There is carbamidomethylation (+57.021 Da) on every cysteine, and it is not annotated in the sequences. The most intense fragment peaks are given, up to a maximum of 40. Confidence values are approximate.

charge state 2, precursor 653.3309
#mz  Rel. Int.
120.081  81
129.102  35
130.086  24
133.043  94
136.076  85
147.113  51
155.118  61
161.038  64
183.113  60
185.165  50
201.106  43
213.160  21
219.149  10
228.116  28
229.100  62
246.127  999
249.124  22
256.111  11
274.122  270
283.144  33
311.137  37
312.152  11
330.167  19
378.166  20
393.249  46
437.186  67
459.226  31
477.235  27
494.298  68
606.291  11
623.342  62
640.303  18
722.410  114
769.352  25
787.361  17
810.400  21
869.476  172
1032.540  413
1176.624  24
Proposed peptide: CIYFVETFVK (prob. 99%)
PTMs: only the fixed ones
Calculated mass: 1304.6475 Da
Precursor error: -0.2 ppm
Intensity explained: 83%
Bond coverage: 7 of 9
Protein match: Lethal giant larvae homologue 2 domain-containing protein (NEMVEDRAFT_v1g85009, A7RKR7)
Measured neutral mass: 1304.647 Da
Order taken from the database: C1-I2, F8-V9
Assignments:
imm(F) 120.081
y1-H2O 129.102
y1-NH3 130.086
a1 133.043
imm(Y) 136.076
y1 147.113
a2 246.127
internal TF 249.124
b2-H2O 256.111
b2 274.122
internal YF-CO 283.144
internal YF 311.137
internal VET 330.167
internal ETF 378.166
y3 393.249
b3 437.186
internal FVET 477.235
y4 494.298
y5 623.342
y6 722.410
y7 869.476
y8 1032.540

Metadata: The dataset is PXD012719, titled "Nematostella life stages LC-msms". The sample was prepared from Nematostella vectensis. Proteins were subjected to digestion with trypsin. These spectra were measured on Q Exactive. The peak lists were processed by MaxQuant, which moves fragments of known charge to their 1+ m/z.